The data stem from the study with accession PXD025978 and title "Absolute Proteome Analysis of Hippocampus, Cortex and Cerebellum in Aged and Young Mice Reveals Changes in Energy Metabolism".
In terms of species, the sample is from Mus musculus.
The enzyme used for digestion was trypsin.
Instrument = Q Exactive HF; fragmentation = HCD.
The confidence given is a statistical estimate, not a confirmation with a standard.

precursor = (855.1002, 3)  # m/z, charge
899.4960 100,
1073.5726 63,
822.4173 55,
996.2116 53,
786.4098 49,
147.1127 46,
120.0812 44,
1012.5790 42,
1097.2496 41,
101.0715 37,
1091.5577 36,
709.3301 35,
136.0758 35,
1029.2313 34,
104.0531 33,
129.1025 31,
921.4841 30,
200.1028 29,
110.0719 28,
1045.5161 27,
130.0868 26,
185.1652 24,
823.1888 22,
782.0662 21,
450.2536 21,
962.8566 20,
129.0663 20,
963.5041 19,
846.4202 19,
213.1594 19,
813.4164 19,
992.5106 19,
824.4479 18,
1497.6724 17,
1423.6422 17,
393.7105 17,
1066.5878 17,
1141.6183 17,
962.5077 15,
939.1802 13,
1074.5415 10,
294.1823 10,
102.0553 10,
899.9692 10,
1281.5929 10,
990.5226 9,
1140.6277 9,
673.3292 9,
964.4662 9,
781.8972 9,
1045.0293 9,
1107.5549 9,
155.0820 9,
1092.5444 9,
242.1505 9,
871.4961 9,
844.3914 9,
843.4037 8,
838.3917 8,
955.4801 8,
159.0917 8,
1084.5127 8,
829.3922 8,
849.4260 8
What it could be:
1. TRQGTELLIQSDNDAVINDWFK (prob. 99%)
Modified residues: none
Chemical formula: C112H175N31O38
Share of listed intensity explained: 44%
Bonds covered: 12 of 21
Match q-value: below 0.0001
Protein: Rho GTPase-activating protein 12 (Arhgap12, Q8C0D4)
Protein positions: 539-560
Precursor neutral mass: 2562.279 Da
Residues whose order the peaks leave open: T1-E6, S11-N13, N18-W20
Identified fragments:
b8: 899.4960
y6: 822.4173
b7: 786.4098
y1: 147.1127
imm(F): 120.0812
b9: 1012.5790
imm(Q): 101.0715
y5: 709.3301
y1-18: 129.1025
y7: 921.4841
y1-17: 130.0868
b8(2+): 450.2536
y8: 992.5106
y12: 1423.6422
b7(2+): 393.7105
y2: 294.1823
imm(E): 102.0553
b10: 1140.6277
b6: 673.3292
y9: 1107.5549
a8: 871.4961
imm(W): 159.0917
parent-17(3+): 849.4260